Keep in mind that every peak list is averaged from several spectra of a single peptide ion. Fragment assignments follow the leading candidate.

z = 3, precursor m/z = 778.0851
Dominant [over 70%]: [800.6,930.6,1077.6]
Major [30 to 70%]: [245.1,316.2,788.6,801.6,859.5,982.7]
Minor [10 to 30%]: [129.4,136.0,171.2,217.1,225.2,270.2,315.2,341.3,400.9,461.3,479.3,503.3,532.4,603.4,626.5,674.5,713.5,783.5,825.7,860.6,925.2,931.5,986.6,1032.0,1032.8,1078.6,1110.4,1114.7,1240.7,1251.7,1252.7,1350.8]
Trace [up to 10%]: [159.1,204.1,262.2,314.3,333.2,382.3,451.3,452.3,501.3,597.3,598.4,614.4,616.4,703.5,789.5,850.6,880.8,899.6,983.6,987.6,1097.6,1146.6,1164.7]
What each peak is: immonium W at 159.1; b2 at 171.2; y2 at 204.1; b3 at 270.2; y3-H2O at 314.3; y3-NH3 at 315.2; a4 at 341.3; y8++ at 400.9; y13+++ at 451.3; y5 at 503.3; y6-H2O at 598.4; y6 at 616.4; y12++ at 626.5; y7 at 703.5; y8-NH3 at 783.5; y8 at 800.6; y8 isotope at 801.6; y15++ at 825.7; y16-H2O++ at 880.8; y9 at 899.6; y17++ at 925.2; y18++ or b9 at 982.7; y10 at 986.6; y10 isotope at 987.6; y19++ at 1032.0; y11-NH3 at 1097.6; y21++ at 1110.4; y11 at 1114.7; y12 at 1251.7; y12 isotope at 1252.7; y13 at 1350.8
Interpretation: IGVVDAQWIVHQSVPSLGNQGK
Chance of being right: 0.99
Modifications: none
Formula: C104H166N30O31
Residues the ladder does not order: V4-D5, A6-Q7, W8-I9, G18-Q20, G21-K22

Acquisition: The sample originates from Zea mays. Fragmentation by HCD. The fragment scans are low resolution (about ±0.5 m/z).